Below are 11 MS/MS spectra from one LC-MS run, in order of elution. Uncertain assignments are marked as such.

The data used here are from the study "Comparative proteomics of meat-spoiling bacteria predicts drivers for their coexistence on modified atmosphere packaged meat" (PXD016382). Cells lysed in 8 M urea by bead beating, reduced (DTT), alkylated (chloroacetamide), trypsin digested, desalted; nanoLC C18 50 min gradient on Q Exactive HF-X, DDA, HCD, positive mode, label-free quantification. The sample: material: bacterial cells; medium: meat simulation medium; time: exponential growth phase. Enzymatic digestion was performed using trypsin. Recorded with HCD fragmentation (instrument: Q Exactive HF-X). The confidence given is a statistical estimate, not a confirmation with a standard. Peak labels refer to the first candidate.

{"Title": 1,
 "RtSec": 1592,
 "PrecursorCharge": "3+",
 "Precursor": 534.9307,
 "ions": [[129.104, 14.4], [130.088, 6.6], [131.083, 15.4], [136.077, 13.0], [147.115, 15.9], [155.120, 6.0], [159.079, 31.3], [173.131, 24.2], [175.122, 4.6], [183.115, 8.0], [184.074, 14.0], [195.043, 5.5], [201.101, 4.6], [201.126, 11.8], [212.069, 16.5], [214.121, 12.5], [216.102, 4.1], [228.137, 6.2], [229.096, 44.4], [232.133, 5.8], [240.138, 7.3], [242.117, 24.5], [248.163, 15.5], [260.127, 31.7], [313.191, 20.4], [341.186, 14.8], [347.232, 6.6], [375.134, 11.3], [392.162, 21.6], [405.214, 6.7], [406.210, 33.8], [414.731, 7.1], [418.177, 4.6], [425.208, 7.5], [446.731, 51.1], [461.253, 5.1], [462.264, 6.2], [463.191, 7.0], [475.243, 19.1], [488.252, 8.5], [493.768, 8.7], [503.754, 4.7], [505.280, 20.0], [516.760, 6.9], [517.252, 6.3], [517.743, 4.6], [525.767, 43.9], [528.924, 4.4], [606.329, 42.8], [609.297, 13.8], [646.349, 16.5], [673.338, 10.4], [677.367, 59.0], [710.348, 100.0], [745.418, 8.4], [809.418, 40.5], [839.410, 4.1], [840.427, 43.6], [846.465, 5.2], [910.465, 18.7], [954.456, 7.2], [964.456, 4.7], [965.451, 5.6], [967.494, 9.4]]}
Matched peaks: nothing assigned
Candidate: no peptide assigned
Observed mass: 1601.770 Da

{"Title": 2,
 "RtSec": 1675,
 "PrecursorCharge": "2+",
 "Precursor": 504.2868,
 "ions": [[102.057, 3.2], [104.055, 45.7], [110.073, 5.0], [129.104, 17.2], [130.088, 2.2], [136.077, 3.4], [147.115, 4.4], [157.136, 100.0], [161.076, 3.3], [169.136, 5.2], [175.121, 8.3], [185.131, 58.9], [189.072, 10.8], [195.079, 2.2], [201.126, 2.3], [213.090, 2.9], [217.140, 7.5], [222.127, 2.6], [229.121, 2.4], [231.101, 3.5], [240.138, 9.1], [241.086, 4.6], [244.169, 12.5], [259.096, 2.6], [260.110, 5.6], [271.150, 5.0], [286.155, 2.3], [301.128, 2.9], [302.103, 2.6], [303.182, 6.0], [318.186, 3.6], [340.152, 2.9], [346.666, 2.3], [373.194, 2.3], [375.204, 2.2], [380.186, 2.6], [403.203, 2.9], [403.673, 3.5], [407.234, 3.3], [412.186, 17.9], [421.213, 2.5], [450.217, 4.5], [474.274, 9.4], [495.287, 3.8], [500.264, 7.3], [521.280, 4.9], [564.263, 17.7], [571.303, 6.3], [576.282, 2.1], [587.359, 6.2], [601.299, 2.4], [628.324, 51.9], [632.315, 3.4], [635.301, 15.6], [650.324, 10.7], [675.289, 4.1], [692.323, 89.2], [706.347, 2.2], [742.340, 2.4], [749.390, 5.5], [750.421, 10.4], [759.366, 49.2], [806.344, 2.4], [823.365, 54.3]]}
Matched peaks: 129.104 y1-H2O, 750.421 y7, 474.274 y5, 240.138 b2-H2O, 587.359 y6, 147.115 y1, 495.287 parent-H2O++, 136.077 imm. Y, 102.057 a1, 403.203 b3-H2O, 421.213 b3, 130.088 y1-NH3
Candidate: EKYLGVNGK (0.70)
Observed mass: 1006.559 Da

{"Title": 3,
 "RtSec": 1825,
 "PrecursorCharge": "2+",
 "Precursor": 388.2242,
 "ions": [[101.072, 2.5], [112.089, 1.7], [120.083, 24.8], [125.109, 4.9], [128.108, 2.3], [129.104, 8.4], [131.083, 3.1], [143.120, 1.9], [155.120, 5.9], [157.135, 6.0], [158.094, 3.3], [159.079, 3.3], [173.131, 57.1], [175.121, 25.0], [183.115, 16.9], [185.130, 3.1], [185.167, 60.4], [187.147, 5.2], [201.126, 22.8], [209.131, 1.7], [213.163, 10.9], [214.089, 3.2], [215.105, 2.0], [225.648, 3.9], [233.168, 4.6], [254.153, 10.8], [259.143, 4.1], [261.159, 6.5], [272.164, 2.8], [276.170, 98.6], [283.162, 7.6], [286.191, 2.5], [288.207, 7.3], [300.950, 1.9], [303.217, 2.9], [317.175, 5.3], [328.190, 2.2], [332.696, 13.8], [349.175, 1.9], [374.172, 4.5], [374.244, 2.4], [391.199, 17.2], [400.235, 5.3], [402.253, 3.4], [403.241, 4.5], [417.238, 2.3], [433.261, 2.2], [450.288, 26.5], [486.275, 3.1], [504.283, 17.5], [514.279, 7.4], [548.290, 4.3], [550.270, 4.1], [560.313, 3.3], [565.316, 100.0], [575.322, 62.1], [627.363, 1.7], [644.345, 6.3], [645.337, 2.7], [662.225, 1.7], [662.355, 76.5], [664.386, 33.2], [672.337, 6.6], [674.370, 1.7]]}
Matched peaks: 276.170 y2, 662.355 y6, 575.322 y5, 173.131 a2, 175.121 y1, 201.126 b2, 504.283 y4, 391.199 y3, 183.115 b2-H2O, 254.153 b3-H2O, 644.345 y6-H2O, 157.135 internal-AI-CO, 374.172 y3-NH3, 259.143 y2-NH3, 159.079 internal-SA, 158.094 y1-NH3, 131.083 internal-SA-CO, 486.275 y4-H2O, 185.130 internal-AI, 272.164 b3, 112.089 imm. R-NH3
Candidate: LSAIDTR (0.95)
Modifications: none | Molecular formula: C32H58N10O12 | Observed mass: 774.434 Da

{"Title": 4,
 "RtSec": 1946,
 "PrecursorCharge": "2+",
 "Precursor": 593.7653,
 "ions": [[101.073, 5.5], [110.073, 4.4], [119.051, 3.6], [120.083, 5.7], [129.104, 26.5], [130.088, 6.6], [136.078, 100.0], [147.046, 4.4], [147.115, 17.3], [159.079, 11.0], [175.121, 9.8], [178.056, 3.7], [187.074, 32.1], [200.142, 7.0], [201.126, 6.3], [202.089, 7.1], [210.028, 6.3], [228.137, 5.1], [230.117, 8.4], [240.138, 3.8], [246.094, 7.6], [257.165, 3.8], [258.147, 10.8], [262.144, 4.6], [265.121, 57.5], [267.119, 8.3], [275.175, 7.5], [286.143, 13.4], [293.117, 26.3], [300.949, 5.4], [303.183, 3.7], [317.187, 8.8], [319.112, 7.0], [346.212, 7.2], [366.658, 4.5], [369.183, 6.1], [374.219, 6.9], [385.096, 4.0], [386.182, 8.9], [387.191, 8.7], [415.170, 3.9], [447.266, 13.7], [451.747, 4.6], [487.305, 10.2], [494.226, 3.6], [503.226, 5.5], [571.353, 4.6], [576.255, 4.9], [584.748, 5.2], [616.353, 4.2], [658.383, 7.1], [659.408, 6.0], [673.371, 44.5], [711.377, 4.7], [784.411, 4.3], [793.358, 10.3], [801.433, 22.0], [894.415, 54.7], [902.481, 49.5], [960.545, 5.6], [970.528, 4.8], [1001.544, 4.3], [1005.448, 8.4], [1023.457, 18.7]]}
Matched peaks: nothing assigned
Candidate: no confident match
Observed mass: 1185.516 Da

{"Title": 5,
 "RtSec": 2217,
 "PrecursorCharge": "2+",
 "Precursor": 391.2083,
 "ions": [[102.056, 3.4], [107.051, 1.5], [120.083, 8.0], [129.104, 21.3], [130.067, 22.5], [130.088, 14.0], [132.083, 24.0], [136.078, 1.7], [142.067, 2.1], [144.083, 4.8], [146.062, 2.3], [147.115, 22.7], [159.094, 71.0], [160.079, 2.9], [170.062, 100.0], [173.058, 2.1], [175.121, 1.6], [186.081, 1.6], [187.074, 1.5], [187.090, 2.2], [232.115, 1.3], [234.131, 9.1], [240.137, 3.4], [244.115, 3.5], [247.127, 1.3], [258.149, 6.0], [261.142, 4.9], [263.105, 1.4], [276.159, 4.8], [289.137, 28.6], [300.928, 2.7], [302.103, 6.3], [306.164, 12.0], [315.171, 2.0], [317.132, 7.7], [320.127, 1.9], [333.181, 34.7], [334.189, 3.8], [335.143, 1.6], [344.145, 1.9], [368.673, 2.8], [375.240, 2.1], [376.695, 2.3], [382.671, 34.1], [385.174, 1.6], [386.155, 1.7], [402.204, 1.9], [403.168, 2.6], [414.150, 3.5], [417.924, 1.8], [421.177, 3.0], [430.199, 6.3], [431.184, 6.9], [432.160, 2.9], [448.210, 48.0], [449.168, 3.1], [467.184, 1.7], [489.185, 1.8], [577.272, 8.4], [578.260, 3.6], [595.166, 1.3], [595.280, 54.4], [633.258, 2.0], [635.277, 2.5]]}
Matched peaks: nothing assigned
Candidate: unidentified
Observed mass: 780.402 Da

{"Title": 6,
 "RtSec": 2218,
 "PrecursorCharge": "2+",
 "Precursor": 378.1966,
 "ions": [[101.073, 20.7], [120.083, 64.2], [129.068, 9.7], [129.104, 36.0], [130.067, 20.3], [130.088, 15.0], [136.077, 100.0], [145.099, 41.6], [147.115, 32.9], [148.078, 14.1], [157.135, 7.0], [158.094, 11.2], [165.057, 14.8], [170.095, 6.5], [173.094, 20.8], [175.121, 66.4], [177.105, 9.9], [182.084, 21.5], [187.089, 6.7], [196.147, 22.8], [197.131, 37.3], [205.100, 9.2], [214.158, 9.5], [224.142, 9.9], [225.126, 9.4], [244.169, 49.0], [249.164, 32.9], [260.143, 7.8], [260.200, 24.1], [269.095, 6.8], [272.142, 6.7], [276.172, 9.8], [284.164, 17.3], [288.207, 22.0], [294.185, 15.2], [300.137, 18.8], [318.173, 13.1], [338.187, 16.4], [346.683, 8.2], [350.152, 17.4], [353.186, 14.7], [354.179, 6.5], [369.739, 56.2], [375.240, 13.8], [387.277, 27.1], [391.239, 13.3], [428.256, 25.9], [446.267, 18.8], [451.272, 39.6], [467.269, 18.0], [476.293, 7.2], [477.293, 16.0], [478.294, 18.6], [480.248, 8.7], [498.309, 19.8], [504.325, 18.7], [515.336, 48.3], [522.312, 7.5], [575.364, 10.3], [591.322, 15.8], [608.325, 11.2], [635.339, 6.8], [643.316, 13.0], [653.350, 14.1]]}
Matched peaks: nothing assigned
Candidate: no confident match
Observed mass: 754.379 Da

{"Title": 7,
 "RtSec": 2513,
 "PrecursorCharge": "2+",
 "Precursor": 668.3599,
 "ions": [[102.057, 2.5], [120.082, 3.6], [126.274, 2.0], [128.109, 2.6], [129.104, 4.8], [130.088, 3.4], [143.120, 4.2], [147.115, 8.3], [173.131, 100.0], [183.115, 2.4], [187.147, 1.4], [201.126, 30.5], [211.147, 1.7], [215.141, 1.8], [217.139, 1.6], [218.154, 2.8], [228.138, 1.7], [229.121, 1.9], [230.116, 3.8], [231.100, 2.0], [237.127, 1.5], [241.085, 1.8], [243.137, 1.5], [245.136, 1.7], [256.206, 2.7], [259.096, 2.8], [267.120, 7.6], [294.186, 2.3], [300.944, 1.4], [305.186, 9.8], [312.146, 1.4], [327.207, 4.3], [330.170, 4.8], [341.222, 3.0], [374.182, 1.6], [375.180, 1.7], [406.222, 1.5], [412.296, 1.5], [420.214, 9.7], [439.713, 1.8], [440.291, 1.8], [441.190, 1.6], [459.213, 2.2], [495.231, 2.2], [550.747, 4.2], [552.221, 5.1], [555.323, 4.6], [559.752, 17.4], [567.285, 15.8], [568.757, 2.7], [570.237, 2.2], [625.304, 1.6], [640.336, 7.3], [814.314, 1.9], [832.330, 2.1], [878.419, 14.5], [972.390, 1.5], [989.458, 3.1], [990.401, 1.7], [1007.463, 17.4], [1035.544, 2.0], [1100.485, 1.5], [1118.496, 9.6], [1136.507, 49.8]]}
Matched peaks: nothing assigned
Candidate: unassigned
Observed mass: 1334.705 Da

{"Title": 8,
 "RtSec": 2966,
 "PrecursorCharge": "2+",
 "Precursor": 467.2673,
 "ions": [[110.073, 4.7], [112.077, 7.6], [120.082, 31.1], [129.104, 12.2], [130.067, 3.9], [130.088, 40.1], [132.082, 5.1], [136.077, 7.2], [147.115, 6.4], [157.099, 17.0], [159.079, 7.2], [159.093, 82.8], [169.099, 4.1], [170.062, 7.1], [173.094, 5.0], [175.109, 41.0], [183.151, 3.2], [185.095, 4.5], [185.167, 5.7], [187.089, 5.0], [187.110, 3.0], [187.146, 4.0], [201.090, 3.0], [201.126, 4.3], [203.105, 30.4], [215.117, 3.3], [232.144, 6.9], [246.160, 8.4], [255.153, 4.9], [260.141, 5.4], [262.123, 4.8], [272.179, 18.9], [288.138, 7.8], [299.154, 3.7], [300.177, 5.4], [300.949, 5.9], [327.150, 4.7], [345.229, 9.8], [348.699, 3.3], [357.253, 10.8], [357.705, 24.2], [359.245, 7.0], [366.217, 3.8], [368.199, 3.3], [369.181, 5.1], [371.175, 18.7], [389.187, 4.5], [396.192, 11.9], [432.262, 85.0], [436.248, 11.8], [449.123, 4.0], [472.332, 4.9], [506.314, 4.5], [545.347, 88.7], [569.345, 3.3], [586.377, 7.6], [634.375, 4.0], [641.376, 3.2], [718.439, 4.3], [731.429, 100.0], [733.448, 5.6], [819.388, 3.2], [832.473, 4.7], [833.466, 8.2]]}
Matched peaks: 731.429 y6, 545.347 y5, 432.262 y4, 159.093 imm. W, 175.109 a2, 203.105 b2, 357.705 y6-NH3++, 272.179 internal-WL-CO, 371.175 b3-H2O, 345.229 y3, 288.138 internal-TW, 232.144 y2, 300.177 internal-WL, 260.141 internal-TW-CO, 832.473 y7, 389.187 b3, 185.095 b2-H2O, 201.126 internal-LS, 366.217 y6++, 215.117 y2-NH3
Candidate: TTWLSIGR (0.90)
Modifications: none | Molecular formula: C42H68N12O12 | Observed mass: 932.520 Da

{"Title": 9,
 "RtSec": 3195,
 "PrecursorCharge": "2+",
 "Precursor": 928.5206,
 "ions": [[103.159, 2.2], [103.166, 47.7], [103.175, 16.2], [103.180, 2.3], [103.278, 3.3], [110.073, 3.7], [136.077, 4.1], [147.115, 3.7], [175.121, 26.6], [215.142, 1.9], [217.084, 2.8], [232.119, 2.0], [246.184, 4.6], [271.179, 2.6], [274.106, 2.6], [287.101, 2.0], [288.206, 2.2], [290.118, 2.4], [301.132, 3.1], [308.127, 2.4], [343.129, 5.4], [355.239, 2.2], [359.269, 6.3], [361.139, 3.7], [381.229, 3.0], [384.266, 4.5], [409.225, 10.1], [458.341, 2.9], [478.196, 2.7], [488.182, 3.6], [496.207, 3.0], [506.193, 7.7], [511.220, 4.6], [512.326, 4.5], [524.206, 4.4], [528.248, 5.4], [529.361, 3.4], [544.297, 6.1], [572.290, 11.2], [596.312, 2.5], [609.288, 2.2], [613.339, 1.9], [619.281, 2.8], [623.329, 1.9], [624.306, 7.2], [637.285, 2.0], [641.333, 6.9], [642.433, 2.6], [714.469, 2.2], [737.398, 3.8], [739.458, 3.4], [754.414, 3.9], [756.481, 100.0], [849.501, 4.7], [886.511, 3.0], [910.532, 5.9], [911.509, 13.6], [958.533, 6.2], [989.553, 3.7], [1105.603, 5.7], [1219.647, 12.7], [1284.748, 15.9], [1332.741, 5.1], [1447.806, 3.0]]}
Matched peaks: nothing assigned
Candidate: none found
Observed mass: 1855.027 Da

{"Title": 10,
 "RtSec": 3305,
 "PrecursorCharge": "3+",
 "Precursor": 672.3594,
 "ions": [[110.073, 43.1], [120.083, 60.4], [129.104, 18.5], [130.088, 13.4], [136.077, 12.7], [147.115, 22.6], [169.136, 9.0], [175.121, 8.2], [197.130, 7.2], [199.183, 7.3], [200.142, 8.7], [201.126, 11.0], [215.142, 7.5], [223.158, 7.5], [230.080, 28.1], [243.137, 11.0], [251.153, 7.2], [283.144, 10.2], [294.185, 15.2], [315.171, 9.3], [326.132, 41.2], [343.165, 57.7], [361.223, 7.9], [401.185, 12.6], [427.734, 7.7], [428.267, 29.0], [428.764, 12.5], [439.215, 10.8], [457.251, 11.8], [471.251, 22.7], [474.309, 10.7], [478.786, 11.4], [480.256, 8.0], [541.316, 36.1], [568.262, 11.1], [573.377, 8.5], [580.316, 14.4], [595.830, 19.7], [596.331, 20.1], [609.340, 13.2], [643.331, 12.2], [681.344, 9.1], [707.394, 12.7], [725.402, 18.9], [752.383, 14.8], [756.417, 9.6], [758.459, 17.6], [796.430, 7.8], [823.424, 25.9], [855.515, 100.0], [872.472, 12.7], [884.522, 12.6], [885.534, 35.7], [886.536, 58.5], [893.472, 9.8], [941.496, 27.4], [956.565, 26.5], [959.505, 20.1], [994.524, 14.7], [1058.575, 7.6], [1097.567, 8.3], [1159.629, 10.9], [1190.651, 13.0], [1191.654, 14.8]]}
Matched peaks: nothing assigned
Candidate: unidentified
Observed mass: 2014.056 Da

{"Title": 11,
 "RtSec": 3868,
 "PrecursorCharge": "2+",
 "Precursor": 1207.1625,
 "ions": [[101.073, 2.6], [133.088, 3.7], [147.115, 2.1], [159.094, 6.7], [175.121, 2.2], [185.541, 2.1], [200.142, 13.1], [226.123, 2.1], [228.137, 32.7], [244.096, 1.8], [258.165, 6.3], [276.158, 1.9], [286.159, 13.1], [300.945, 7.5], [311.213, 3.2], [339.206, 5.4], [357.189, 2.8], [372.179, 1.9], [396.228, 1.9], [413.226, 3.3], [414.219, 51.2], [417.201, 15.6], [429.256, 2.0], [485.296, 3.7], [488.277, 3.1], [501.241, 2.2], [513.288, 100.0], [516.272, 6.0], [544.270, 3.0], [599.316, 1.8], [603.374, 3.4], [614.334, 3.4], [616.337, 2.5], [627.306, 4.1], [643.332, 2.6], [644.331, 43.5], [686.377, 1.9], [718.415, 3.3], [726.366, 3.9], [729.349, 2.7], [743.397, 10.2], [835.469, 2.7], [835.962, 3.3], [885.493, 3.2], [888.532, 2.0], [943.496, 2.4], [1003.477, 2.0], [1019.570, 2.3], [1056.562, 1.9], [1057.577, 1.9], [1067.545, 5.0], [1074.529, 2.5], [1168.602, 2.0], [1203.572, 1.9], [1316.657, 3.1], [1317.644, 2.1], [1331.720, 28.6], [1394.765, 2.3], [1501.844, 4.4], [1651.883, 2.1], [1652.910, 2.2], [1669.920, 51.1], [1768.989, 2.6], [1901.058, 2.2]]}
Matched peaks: nothing assigned
Candidate: no reliable match
Observed mass: 2412.310 Da